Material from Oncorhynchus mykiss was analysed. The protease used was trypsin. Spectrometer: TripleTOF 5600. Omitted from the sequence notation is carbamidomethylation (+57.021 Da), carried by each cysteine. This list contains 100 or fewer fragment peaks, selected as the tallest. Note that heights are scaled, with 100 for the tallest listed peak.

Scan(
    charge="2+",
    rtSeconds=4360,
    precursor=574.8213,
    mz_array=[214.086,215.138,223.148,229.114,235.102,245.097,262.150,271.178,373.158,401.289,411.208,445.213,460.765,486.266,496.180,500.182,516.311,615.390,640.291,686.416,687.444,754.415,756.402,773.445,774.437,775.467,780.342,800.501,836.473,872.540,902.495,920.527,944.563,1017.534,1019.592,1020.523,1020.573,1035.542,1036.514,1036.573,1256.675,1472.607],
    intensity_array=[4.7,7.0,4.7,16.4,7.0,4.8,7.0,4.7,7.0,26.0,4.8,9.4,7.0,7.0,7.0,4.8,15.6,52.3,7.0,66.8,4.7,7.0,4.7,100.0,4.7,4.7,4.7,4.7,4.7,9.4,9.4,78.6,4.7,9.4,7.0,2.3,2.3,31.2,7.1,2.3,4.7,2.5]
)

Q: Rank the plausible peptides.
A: {"LDFSAVDLLR": "99%"}

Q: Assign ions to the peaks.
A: 229.11 = b2; 271.18 = y2-NH3; 401.29 = y3; 445.21 = b4-H2O; 460.77 = y8^2; 516.31 = y4; 615.39 = y5; 686.42 = y6; 773.45 = y7; 902.50 = y8-H2O; 920.53 = y8; 1017.53 = y9-H2O; 1035.54 = y9

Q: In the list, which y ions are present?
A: y3, y4, y5, y6, y7, y8 and y9.

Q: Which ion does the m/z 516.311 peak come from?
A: m/z 516.311 represents y4, namely the last 4 residues (DLLR), charge 1+.

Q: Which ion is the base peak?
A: The ion at m/z 773.445 is y7, corresponding to the last 7 residues (SAVDLLR), charge 1+.

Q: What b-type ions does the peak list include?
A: b2.